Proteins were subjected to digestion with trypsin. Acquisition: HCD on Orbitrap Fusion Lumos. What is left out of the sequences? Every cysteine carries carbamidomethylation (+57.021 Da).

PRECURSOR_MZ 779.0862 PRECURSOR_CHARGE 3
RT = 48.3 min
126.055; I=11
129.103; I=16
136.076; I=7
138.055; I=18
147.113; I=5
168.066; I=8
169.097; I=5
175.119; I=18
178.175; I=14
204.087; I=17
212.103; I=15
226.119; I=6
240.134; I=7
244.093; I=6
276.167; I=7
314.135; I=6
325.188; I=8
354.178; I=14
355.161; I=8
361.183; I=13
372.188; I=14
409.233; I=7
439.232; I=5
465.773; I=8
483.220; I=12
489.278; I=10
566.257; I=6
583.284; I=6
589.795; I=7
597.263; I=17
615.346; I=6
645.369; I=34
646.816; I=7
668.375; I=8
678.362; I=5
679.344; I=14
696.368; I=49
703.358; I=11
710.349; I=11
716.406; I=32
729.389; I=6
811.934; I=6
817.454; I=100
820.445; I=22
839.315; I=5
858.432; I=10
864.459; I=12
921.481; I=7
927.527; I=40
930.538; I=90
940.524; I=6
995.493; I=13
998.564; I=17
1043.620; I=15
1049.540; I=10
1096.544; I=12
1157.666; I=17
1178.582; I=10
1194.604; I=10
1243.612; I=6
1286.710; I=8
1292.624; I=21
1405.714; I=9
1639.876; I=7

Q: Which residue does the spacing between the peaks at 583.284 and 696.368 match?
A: The difference is 113.084, which corresponds to leucine or isoleucine (L/I), residue mass 113.084.

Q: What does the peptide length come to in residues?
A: It has 22 residues.

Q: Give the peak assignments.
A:
y1 +R 175.119
y3 +GE 361.183
y4 +K 489.278
y6 +GV 645.369
y7 +A 716.406
y8 +T 817.454
y8++ 409.233
y9 +I 930.538
y9++ 465.773
y10 +I 1043.620
y11 +N 1157.666
y12 +E 1286.710
y16 1639.876
y16++ 820.445
b3 +KEN 372.188
b5 +PN 583.284
b6 +L 696.368
b8 +PA 864.459
b9 +G 921.481
b10 +Q 1049.540
b11 +E 1178.582
b11++ 589.795
b12 +N 1292.624
b12++ 646.816
b13 +I 1405.714
b13++ 703.358
y16-NH3++ 811.934
b2-H2O 240.134
b3-H2O 354.178
b3-NH3 355.161
b4-H2O++ 226.119
b5-NH3 566.257
b6-H2O 678.362
b6-NH3 679.344
a6 668.375
int(PA) 169.097
int(NP) 212.103
int(EN) 244.093
int(PNL) 325.188
int(NPNL) 439.232
int(PAGQE) 483.220
int(PAGQEN) 597.263

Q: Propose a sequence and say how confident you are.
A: KENPNLPAGQENIITAGVKGER 0.99

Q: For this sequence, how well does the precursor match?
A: Theoretical m/z = 779.0837, thus error = +3.3 ppm.

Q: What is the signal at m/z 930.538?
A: mz=930.538; ion=y9; description=the last 9 residues (ITAGVKGER), charge 1+

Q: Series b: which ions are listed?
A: b3, b5, b6, b8, b9, b10, b11, b12 and b13.